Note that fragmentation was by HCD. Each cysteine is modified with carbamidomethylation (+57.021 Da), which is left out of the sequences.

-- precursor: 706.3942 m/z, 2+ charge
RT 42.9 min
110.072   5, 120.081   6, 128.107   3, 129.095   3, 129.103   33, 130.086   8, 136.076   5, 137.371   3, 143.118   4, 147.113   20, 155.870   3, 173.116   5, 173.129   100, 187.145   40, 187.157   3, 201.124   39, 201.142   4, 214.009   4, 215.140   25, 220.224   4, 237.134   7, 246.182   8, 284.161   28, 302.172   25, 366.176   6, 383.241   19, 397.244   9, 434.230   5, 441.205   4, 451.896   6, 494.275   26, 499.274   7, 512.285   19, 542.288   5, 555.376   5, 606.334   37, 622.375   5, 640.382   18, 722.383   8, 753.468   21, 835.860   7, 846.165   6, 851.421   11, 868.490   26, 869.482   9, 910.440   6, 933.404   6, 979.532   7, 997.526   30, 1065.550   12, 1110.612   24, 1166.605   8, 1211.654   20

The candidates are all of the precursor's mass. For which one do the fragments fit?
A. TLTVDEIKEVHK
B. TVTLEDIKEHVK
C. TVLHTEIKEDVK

The answer is TVTLEDIKEHVK, option B.

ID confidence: 0.99
Interpreted peaks: immonium H = 110.072, y1-H2O = 129.103, y1-NH3 = 130.086, y1 = 147.113, a2 = 173.129, int TL-CO = 187.145, b2 = 201.124, int TL = 215.140, int HV = 237.134, y2 = 246.182, b3-H2O = 284.161, b3 = 302.172, int EHV = 366.176, y3 = 383.241, b4-H2O = 397.244, y4-H2O = 494.275, y8^2 = 499.274, y4 = 512.285, y10^2 = 606.334, y5-H2O = 622.375, y5 = 640.382, y6 = 753.468, y7 = 868.490, y8-H2O = 979.532, y8 = 997.526, y9 = 1110.612, b10 = 1166.605, y10 = 1211.654